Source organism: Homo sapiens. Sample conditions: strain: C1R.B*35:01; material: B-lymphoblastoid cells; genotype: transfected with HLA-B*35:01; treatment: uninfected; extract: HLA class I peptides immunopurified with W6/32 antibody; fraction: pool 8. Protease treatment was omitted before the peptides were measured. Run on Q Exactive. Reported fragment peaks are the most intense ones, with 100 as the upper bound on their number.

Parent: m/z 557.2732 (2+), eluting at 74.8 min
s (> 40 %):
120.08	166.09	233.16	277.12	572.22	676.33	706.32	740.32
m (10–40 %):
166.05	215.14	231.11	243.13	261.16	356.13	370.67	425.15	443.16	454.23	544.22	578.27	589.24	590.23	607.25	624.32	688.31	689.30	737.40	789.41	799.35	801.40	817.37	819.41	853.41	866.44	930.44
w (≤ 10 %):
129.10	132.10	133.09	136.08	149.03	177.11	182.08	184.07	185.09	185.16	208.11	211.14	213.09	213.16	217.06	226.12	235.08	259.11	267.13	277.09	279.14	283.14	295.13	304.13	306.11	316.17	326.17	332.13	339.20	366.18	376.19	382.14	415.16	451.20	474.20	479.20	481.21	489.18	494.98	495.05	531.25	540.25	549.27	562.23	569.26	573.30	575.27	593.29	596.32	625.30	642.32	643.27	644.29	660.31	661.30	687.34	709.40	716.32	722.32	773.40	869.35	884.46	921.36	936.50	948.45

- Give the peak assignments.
  166.09 y1
295.13 y2
226.12 b2
607.25 b5
706.32 b6
819.41 b7
948.45 b8
277.12 y2-H2O
208.11 b2-H2O
356.13 b3-NH3
443.16 b4-NH3
589.24 b5-H2O
590.23 b5-NH3
688.31 b6-H2O
689.30 b6-NH3
801.40 b7-H2O
884.46 b8-CH4SO
930.44 b8-H2O
332.13 internal PM[Oxidation]S
382.14 internal M[Oxidation]SF
479.20 internal PM[Oxidation]SF
481.21 internal M[Oxidation]SFV

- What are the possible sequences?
  1) QPM[Oxidation]SFVLEF	99%

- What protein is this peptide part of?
  Nucleosome assembly protein 1-like 4 (NAP1L4, Q99733), residues 200 to 208; it is shared, with other genes numbering 1.

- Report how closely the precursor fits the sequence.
  The mass error is +9.5 ppm, as the calculated m/z is 557.2679.